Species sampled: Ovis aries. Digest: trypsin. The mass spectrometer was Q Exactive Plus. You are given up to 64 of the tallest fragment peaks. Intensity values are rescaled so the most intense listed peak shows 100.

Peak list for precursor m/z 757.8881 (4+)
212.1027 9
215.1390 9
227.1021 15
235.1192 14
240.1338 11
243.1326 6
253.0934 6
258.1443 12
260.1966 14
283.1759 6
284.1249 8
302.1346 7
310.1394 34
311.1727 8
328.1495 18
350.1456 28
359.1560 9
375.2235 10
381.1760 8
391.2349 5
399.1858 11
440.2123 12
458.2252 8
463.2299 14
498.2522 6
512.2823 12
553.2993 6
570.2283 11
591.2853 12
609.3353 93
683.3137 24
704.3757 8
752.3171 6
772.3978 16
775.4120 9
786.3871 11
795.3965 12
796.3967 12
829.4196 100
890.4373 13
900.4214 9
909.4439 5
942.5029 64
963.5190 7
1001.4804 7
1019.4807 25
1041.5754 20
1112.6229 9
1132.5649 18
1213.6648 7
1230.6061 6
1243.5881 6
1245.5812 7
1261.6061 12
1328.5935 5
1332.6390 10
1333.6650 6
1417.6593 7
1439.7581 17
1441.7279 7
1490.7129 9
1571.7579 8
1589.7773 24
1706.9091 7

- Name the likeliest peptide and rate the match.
  VGTAEIEDALADHPAVPETAVIGYPHDIK (high)

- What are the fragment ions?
  int. EI-CO (215.1390), int. PE (227.1021), int. HP (235.1192), b3-H2O (240.1338), int. EI (243.1326), int. DH (253.0934), b3 (258.1443), y2 (260.1966), int. TAE-H2O (284.1249), int. TAE (302.1346), int. PET-H2O (310.1394), b4-H2O (311.1727), int. PET (328.1495), int. DHP (350.1456), int. GTAE (359.1560), y3 (375.2235), int. PETA (399.1858), b5-H2O (440.2123), b5 (458.2252), int. PHDI (463.2299), int. PETAV (498.2522), y4 (512.2823), b6-H2O (553.2993), y5 (609.3353), y6 (772.3978), b16-H2O²⁺ (786.3871), b16²⁺ (795.3965), y7 (829.4196), y8 (942.5029), y9 (1041.5754), y11 (1213.6648), y13 (1439.7581), b15 (1490.7129), b16-H2O (1571.7579), b16 (1589.7773), y16 (1706.9091)

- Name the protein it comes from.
  Acyl-CoA synthetase short chain family member 1 (ACSS1, A0AC11B6U5), residues 562 to 590; number of other genes with the same peptide: 1.